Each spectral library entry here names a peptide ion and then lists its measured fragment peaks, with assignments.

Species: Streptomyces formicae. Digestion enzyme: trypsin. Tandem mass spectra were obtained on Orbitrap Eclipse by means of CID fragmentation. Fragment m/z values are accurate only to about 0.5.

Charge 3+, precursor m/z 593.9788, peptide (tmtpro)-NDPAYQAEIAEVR
385.01 166
403.19 239 y3
433.18 384
433.59 344
458.20 205 y8++
458.75 225
474.30 415 y4
475.21 211
497.30 189 b6++
532.71 422
533.20 627 b7++
533.71 268
540.24 417 y9++
559.20 999
559.62 508
566.29 205 y10-H2O++
567.93 229
573.70 381
576.29 443
585.24 411
653.83 313
654.29 479 b9++
672.43 191 y12-H2O++
689.28 257
689.80 368 b10++
702.33 759 b4
703.35 176 b4 iso1
716.30 276 y6
717.35 209
754.39 227
763.26 275
787.36 421 y7
788.47 168 y7 iso1
803.34 199 b12++
803.88 196
804.32 468
865.42 165 b5
874.55 244
916.48 298
989.55 566
Chance of being right: 99%

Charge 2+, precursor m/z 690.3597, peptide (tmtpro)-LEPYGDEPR
230.15 34
255.10 60 y2-NH3
272.16 693 y2
383.21 43 y3-H2O
390.28 49 a1
401.16 305 y3
418.24 189 b1
498.42 40
547.34 521 b2
548.27 40 b2 iso1
587.35 68
618.26 38
619.48 105
662.41 68
672.40 579
673.28 34
681.39 187 prec-H2O++
682.10 35
745.27 65
807.43 68 b4
833.38 431 y7
834.09 47
944.32 32 y8-H2O
949.41 52
962.39 205 y8
979.50 886 b6
980.44 77 b6 iso1
1080.53 59 a7
1108.52 999 b7
1109.52 93 b7 iso1
1150.49 119
1205.61 47 b8
1218.63 56
1219.57 118
1220.65 81
1221.62 151
1222.53 245
1223.59 390
1224.61 525
1225.55 195
Chance of being right: 99%

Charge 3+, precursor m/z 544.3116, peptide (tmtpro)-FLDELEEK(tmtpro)
241.07 30
243.13 32
259.11 67
281.66 66
284.11 29
290.66 47 y2++
346.32 177
355.15 133 y3++
355.68 30
372.15 39
388.29 45
405.25 76 b4++
411.74 55 y4++
451.32 665 y1
452.43 113 y1 iso1
461.79 613 b5++
462.32 124
470.79 29
483.67 32
517.25 41
525.75 27
526.32 999 b6++
526.97 297
532.35 56
535.41 100
562.34 53 y2-H2O
579.41 39
580.43 662 y2
581.43 134 y2 iso1
590.79 406 b7++ or y7++
591.33 189
691.42 48 y3-H2O
709.43 177 y3
710.40 30 y3 iso1
804.38 37
809.51 322 b4
810.44 89 b4 iso1
922.51 278 b5
923.55 98 b5 iso1
1051.58 63 b6
Chance of being right: 99%